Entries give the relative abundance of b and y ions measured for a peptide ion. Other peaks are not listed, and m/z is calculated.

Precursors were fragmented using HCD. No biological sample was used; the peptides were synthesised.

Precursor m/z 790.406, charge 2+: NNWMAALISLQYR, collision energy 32
175.119	8	y1+
229.093	51	b2+
338.182	6	y2+
415.172	61	b3+
466.241	10	y3+
546.213	5	b4+
579.325	11	y4+
617.250	5	b5+
666.357	51	y5+
688.287	5	b6+
779.441	50	y6+
801.371	3	b7+
892.525	46	y7+
963.562	59	y8+
1034.599	100	y9+
1165.640	65	y10+
1351.719	18	y11+

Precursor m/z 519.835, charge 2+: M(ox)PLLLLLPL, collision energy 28
132.102	19	y1+
229.155	100	y2+
471.264	6	b4+
584.348	22	b5+
697.432	30	b6+
810.516	14	b7+
907.569	12	b8+

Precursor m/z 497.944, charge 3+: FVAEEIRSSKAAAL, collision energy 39
132.102	83	y1+
203.139	100	y2+
247.144	71	b2+
274.176	9	y3+
318.181	6	b3+
345.213	3	y4+
402.240	6	y8++
458.782	14	y9++
510.261	2	b9++
523.304	9	y10++
587.825	11	y11++
623.344	50	y12++
647.372	5	y7+
672.878	4	y13++
803.473	10	y8+
845.452	2	b7+
916.557	10	y9+
1045.600	17	y10+
1174.643	7	y11+
1245.680	4	y12+

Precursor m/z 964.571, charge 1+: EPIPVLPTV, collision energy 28
219.134	5	y2+
316.187	81	y3+
340.187	18	b3+
429.271	44	y4+
437.239	8	b4+
536.308	31	b5+
625.392	100	y6+
649.392	82	b6+

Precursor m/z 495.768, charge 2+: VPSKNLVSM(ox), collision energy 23
166.053	10	y1+
197.128	5	b2+
253.085	22	y2+
284.160	1	b3+
352.154	2	y3+
369.729	1	b7++
397.707	1	y7++
412.255	1	b4+
413.245	1	b8++
446.234	100	y8++
465.238	1	y4+
526.298	1	b5+
579.281	1	y5+
639.382	5	b6+
707.376	1	y6+
738.451	21	b7+
794.408	15	y7+
825.483	7	b8+
891.460	12	y8+

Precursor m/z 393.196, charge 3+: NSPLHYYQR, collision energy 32
175.119	26	y1+
202.082	8	b2+
233.624	2	y3++
299.135	6	b3+
303.178	27	y2+
315.156	4	y4++
383.685	85	y5++
440.227	30	y6++
466.241	49	y3+
488.754	17	y7++
532.270	4	y8++
629.304	100	y4+
766.363	43	y5+
879.447	12	y6+